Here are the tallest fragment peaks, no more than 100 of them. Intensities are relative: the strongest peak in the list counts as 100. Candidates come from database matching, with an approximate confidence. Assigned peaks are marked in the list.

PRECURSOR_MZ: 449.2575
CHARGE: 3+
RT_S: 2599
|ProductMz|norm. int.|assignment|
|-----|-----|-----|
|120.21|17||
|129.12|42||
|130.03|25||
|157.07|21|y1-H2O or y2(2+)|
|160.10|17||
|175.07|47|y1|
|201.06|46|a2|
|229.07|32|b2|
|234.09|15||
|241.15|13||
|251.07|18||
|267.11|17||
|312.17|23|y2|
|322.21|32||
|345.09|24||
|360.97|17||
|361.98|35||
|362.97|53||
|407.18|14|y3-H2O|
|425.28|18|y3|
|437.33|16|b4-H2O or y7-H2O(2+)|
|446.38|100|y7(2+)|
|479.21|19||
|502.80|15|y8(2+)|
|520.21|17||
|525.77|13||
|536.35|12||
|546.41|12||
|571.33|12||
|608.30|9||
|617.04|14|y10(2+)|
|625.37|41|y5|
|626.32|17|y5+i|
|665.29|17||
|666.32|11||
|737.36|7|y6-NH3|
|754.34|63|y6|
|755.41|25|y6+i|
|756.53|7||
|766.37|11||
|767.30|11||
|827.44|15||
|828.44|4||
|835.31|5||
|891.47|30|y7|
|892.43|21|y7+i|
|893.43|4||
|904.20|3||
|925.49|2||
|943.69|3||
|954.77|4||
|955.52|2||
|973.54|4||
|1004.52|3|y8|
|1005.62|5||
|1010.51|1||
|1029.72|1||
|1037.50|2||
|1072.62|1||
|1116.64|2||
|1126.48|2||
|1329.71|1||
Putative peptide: LDLIHESILHR (very high, 99%)
Molecular formula: C60H100N18O17
Monoisotopic mass: 1344.7514 Da
Backbone bonds with an ion: 9 of 10
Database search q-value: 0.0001

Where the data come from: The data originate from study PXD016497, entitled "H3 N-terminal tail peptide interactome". The sample under study is from Xenopus laevis. Recorded for this sample: material: egg extract; extract: biotinylated H3.3 N-terminal tail peptide pull-down, streptavidin beads. Digestion protease: trypsin. Recorded with HCD fragmentation (instrument: Orbitrap Fusion). Low-resolution MS/MS; allow 0.5 m/z on fragment masses.